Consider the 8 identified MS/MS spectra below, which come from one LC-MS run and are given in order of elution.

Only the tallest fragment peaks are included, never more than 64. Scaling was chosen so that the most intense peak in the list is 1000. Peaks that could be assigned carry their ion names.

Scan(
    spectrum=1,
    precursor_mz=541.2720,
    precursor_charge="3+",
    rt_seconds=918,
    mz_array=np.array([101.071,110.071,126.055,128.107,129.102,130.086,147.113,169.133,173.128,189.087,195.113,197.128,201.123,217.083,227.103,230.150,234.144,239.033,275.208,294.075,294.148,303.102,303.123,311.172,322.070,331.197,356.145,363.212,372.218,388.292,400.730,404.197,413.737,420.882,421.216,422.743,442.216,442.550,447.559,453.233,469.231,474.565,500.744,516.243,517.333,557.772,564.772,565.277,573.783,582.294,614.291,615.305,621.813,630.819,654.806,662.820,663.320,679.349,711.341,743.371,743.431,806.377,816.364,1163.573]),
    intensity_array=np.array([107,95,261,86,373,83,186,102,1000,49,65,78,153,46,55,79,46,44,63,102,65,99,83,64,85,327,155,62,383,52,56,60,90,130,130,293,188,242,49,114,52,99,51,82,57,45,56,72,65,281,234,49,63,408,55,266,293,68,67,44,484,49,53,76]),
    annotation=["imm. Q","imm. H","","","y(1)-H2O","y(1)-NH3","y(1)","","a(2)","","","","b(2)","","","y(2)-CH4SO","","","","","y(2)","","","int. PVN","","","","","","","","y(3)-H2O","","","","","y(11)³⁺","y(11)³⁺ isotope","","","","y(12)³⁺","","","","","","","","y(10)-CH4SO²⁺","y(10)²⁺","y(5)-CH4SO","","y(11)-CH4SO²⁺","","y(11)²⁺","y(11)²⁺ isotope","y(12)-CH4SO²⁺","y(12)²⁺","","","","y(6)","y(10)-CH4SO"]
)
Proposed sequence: TVPPPVNTHQEQM[Oxidation]K
Match confidence: probable
Mods: oxidation on M13; Calculated mass: 1620.7930 Da; Precursor mass error: +0.7 ppm; Bond coverage: 6 of 13; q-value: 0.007; Protein match: Involucrin (IVL, P07476); Taxon: Homo sapiens

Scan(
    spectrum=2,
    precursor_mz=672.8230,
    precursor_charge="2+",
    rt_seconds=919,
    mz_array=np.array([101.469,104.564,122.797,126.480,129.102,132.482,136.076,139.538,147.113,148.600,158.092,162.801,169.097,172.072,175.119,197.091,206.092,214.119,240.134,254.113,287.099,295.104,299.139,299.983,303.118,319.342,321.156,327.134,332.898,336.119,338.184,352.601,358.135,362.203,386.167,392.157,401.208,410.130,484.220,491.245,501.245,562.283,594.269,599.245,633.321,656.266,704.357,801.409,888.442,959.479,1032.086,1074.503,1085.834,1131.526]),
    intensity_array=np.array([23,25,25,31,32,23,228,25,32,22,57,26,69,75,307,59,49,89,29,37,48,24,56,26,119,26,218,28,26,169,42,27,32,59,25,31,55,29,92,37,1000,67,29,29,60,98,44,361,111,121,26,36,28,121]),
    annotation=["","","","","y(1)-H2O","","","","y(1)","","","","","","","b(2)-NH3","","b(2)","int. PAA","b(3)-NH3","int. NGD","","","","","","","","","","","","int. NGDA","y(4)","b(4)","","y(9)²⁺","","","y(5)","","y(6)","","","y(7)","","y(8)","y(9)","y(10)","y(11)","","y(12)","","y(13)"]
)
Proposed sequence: VNGDASPAAAESGAK
Match confidence: secure
Mods: none; Calculated mass: 1343.6317 Da; Precursor mass error: -0.2 ppm; Bond coverage: 11 of 14; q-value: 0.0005; Protein match: Myristoylated alanine-rich C-kinase substrate (MARCKS, P29966); Taxon: Homo sapiens

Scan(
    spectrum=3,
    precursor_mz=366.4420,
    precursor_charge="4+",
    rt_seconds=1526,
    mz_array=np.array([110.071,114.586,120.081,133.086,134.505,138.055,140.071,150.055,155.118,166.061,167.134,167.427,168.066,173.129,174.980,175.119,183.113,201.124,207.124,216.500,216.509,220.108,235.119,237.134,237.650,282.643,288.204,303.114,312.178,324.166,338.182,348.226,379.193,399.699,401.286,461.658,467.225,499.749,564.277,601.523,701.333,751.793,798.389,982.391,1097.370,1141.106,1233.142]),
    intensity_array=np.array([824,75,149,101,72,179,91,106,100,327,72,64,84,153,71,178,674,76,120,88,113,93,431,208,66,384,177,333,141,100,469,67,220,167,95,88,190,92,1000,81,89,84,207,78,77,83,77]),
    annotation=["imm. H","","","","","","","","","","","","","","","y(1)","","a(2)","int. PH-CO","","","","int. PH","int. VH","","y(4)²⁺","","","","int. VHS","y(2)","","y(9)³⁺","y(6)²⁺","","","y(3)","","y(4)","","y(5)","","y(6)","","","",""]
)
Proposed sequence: EVVHSIPHPEYR
Match confidence: secure
Mods: none; Calculated mass: 1461.7365 Da; Precursor mass error: +1.7 ppm; Bond coverage: 7 of 11; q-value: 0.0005; Protein match: Kallikrein-13 (KLK13, Q9UKR3); Taxon: Homo sapiens

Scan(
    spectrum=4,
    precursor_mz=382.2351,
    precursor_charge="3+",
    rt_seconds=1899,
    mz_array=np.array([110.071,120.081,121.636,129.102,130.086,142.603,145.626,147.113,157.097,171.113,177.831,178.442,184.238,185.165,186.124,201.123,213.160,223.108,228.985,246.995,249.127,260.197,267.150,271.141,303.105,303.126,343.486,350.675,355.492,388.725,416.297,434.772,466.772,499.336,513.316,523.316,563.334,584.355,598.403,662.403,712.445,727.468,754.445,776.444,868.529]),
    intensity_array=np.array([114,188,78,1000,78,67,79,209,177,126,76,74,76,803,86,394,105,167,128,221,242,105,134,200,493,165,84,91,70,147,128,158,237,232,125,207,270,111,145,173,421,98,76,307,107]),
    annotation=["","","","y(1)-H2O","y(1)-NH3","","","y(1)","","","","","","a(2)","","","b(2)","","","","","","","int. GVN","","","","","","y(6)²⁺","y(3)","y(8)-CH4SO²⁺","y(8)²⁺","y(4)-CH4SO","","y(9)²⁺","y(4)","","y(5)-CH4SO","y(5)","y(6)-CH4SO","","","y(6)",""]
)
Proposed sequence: VLGVNVM[Oxidation]LRK
Match confidence: secure
Mods: oxidation on M7; Calculated mass: 1143.6798 Da; Precursor mass error: +3.2 ppm; Bond coverage: 7 of 9; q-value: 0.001; Protein match: Cellular retinoic acid-binding protein 2 (CRABP2, P29373); Taxon: Homo sapiens

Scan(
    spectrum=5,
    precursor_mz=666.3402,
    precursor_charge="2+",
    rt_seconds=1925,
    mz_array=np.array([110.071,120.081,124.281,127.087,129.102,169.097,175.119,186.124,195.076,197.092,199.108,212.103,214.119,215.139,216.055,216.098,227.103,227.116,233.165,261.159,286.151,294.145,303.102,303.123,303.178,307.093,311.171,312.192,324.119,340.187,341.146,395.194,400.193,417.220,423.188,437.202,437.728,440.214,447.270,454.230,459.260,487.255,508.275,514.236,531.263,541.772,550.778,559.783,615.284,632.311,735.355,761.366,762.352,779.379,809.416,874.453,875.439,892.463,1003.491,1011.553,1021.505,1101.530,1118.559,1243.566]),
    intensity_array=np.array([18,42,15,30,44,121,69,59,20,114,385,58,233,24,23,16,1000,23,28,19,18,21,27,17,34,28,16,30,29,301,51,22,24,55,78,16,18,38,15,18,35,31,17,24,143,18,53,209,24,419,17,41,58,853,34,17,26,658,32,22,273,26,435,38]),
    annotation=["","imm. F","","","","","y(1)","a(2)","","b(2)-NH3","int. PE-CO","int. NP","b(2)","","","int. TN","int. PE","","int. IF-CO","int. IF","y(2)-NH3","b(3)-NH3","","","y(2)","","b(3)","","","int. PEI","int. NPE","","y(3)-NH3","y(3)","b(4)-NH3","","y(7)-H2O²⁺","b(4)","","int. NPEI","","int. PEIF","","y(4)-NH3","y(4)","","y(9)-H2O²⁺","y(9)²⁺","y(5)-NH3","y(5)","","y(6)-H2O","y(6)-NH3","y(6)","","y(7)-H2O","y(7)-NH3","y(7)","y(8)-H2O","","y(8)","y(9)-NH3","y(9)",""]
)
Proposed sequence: VNPEIFTNNQR
Match confidence: secure
Mods: none; Calculated mass: 1330.6630 Da; Precursor mass error: +2.2 ppm; Bond coverage: 9 of 10; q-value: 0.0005; Protein match: Sciellin (SCEL, O95171); Taxon: Homo sapiens

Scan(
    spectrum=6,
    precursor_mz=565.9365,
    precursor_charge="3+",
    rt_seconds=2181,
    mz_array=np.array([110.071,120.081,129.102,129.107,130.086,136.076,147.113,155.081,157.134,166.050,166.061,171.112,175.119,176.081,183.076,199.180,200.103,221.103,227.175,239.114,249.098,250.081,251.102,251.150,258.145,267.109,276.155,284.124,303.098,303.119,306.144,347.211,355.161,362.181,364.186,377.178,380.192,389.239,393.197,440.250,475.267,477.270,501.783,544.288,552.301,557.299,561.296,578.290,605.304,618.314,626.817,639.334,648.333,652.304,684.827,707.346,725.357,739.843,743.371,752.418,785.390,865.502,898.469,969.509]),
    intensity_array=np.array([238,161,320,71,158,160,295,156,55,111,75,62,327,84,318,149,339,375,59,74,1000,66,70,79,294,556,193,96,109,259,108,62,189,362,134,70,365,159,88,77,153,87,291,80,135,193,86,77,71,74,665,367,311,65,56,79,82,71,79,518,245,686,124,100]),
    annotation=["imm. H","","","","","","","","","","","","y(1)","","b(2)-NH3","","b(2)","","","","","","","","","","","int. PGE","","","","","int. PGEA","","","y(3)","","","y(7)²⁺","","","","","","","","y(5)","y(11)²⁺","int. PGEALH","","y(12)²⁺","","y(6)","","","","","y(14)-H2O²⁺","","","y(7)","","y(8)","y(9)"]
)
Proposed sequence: AQEDPGEALHSALSDR
Match confidence: secure
Mods: none; Calculated mass: 1694.7860 Da; Precursor mass error: +1.0 ppm; Bond coverage: 10 of 15; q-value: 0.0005; Protein match: BICD family-like cargo adapter 2 (BICDL2, A1A5D9); Taxon: Homo sapiens

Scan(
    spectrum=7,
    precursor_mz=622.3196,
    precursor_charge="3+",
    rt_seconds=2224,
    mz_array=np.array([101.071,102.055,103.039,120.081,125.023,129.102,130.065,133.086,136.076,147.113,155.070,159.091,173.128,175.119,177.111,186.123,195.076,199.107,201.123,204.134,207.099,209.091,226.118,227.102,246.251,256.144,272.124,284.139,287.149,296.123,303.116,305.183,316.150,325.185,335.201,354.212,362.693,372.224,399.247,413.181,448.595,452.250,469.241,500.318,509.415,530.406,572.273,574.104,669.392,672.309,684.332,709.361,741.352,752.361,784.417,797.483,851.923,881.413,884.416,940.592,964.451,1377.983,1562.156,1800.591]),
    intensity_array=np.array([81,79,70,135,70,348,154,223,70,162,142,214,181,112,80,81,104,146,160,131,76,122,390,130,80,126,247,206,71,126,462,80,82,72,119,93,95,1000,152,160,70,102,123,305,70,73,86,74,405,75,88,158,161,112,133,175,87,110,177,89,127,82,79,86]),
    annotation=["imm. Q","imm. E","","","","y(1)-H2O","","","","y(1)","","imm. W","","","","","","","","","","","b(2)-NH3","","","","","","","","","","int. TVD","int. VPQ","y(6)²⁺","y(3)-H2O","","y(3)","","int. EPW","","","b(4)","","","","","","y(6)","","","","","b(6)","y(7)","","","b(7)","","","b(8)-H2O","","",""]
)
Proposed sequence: KNPEPWETVDPTVPQK
Match confidence: probable
Mods: none; Calculated mass: 1863.9367 Da; Precursor mass error: +0.2 ppm; Bond coverage: 7 of 15; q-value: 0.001; Protein match: Normal mucosa of esophagus-specific gene 1 protein (NMES1, Q9C002); Taxon: Homo sapiens

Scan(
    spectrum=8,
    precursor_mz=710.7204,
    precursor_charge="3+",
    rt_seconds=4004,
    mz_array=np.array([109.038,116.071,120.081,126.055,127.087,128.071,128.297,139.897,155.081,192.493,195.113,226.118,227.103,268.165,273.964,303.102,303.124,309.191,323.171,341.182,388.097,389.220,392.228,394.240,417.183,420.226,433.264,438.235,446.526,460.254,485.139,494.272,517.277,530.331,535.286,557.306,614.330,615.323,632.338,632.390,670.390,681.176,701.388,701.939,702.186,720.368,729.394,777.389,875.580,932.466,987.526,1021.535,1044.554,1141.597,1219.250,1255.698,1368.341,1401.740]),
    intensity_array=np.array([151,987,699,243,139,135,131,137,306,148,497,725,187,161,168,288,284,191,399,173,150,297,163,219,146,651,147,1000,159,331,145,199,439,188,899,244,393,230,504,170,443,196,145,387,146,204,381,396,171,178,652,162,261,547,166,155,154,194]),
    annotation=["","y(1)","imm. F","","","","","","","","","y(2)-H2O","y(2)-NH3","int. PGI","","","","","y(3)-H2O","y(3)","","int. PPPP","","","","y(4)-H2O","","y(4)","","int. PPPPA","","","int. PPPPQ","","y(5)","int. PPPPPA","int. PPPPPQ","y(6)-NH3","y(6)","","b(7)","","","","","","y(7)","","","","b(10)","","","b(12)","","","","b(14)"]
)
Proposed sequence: IPPPPPAPYGPGIFPPPPPQP
Match confidence: probable
Mods: none; Calculated mass: 2129.1350 Da; Precursor mass error: +2.1 ppm; Bond coverage: 9 of 20; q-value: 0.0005; Protein match: Submaxillary gland androgen-regulated protein 3B (SMR3B, P02814); Taxon: Homo sapiens

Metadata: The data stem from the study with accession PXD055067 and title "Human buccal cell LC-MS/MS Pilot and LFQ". Material from Homo sapiens was analysed. Recorded for this sample: material: buccal epithelial cells; clinical group: schizophrenia. Digested with trypsin. The instrument in this experiment was Q Exactive HF-X; ions were fragmented by HCD.